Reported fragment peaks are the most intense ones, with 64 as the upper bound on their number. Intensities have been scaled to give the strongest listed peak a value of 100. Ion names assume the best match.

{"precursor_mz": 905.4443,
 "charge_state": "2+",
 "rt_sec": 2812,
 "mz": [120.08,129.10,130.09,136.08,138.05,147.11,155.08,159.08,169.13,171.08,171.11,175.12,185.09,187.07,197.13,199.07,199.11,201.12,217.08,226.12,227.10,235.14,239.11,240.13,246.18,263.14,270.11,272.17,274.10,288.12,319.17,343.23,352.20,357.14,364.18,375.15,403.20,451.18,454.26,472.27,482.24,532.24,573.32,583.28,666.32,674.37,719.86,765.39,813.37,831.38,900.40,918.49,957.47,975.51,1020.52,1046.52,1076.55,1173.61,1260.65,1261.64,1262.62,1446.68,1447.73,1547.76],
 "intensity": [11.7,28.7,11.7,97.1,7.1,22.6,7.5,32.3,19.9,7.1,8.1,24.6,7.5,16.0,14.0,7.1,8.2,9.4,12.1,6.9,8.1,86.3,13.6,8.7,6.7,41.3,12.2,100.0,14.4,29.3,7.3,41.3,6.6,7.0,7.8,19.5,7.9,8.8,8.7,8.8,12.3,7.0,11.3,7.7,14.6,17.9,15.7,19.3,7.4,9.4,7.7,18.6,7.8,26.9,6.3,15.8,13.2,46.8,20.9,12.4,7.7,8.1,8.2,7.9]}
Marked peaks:
F immonium	120.08
y1-H2O	129.10
y1-NH3	130.09
Y immonium	136.08
y1	147.11
int(GP)	155.08
int(TG)	159.08
int(PV-CO)	169.13
int(PT-CO)	171.11
int(SP)	185.09
int(GE)	187.07
int(PV)	197.13
int(ES-H2O)	199.07
int(PT)	199.11
int(VT)	201.12
int(ES)	217.08
int(EP)	227.10
a2	235.14
y2	246.18
b2	263.14
int(TGE-H2O)	270.11
int(GES)	274.10
int(TGE)	288.12
y3	343.23
b3	364.18
int(TGES)	375.15
b4-H2O	403.20
y4-H2O	454.26
y4	472.27
b5-H2O	532.24
y5	573.32
y6	674.37
y15-H2O²⁺	765.39
y8	918.49
y9	975.51
y10	1076.55
y11	1173.61
y12	1260.65
y15	1547.76
Best candidate: YVTGESPTGPFTTEPVK (prob. 90%)
Modifications: none
Elemental formula: C82H124N18O28
Monoisotopic mass: 1808.8832 Da
Precursor error: -5.1 ppm
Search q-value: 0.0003
Precursor neutral mass: 1808.874 Da

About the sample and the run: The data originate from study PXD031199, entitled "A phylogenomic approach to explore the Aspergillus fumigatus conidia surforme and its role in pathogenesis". Sample details: material: conidial surface peptides (trypsin shaving); medium: potato dextrose agar. Proteins were digested with trypsin. Instrument for these spectra: Q Exactive HF.